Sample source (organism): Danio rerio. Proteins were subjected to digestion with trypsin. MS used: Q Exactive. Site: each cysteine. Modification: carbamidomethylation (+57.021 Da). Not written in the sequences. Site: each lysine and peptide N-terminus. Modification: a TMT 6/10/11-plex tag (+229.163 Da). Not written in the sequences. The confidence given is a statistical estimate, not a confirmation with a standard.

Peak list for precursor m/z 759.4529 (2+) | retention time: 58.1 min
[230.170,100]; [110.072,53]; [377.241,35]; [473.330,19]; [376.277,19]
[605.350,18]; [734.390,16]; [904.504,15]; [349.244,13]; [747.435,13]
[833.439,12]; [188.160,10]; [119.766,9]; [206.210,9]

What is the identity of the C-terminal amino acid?
That is lysine (K).

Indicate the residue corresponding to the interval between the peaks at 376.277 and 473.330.
The difference is 97.053, which corresponds to proline (P), residue mass 97.053.

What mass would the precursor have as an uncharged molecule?
Computed: 1516.891 Da. Method: (m/z − 1.00728) × 2.

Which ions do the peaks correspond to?
y1: 376.277
y2: 473.330
b1: 377.241
b3: 605.350
b6: 833.439
a1: 349.244
tag ion: 230.170

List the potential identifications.
FLDNGGVLPK [99%]

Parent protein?
Protein disulfide-isomerase A2 isoform X1 (pdia2, A0AC58HIL2), residues 504 to 513.

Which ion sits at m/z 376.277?
You are looking at y1 at m/z 376.277, which corresponds to the last residue (K), charge 1+.

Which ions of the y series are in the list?
y1 and y2.